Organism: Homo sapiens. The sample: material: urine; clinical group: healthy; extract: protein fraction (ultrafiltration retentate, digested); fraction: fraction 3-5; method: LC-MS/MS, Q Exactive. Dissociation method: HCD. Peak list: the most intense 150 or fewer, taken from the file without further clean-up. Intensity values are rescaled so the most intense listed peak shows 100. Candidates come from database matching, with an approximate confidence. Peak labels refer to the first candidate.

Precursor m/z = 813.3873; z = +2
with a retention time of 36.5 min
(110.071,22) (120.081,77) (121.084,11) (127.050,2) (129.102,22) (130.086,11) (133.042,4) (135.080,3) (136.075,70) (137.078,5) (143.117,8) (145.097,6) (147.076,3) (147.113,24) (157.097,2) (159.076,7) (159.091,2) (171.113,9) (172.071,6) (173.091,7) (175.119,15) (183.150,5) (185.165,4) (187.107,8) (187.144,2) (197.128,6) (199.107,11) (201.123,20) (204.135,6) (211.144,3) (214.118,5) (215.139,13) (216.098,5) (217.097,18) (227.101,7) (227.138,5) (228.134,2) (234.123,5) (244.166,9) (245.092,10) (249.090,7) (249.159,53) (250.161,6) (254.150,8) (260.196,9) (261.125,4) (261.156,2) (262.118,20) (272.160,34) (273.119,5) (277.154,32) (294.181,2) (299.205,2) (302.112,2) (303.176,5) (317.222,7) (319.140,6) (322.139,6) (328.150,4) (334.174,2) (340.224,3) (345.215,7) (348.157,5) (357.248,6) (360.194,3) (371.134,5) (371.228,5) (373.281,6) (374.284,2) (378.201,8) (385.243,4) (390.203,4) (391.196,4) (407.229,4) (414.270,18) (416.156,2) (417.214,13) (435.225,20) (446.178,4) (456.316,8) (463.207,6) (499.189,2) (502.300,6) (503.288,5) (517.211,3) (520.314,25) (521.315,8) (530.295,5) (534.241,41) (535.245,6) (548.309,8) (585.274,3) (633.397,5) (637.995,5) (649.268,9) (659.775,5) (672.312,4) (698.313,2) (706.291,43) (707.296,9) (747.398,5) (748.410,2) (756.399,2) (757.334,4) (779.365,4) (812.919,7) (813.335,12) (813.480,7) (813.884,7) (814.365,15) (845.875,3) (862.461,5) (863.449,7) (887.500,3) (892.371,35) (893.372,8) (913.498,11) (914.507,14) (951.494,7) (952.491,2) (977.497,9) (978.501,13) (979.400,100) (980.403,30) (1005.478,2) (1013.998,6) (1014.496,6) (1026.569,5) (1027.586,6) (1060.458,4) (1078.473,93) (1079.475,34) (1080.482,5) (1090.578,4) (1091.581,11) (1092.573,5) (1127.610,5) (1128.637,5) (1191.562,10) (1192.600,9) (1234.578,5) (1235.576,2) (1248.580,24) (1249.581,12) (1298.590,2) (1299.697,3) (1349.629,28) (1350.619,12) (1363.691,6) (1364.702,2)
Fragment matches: 175.119 y1 +R | 303.176 y3 +GA | 463.207 y4 +C[Carbamidomethyl] | 534.241 y5 +A | 649.268 y6 +D | 706.291 y7 +G | 892.371 y8 +W | 979.400 y9 +S | 1078.473 y10 +V | 1191.562 y11 +I | 1248.580 y12 +G | 1349.629 y13 +T | 277.154 b2 +YL | 378.201 b3 +T | 435.225 b4 +G | 548.309 b5 +I | 977.497 b9 | 446.178 y4-NH3 | 517.211 y5-NH3 | 1060.458 y10-H2O | 360.194 b3-H2O | 417.214 b4-H2O | 530.295 b5-H2O | 249.159 a2 | 407.229 a4 | 520.314 a5 | 143.117 internal GI-CO | 159.076 internal TG | 171.113 internal GI | 187.107 internal VS | 187.144 internal LT-CO | 197.128 internal LT-H2O | 215.139 internal LT | 254.150 internal LTG-H2O | 272.160 internal LTG | 371.228 internal TGIV | 385.243 internal LTGI | 133.042 immonium C(cam) | 136.075 immonium Y | 159.091 immonium W | 137.078 immonium Y iso1 | 250.161 a2 iso1 | 521.315 a5 iso1 | 535.245 y5 iso1 | 707.296 y7 iso1 | 893.372 y8 iso1 | 980.403 y9 iso1 | 1079.475 y10 iso1 | 1080.482 y10 iso2 | 1249.581 y12 iso1
Candidate: YLTGIVSWGDAC[Carbamidomethyl]GAR [high]
Modifications: carbamidomethylation on C12; Formula: C71H108N20O22S; Matched intensity: 56%; Organism: Homo sapiens; Observed mass: 1624.760 Da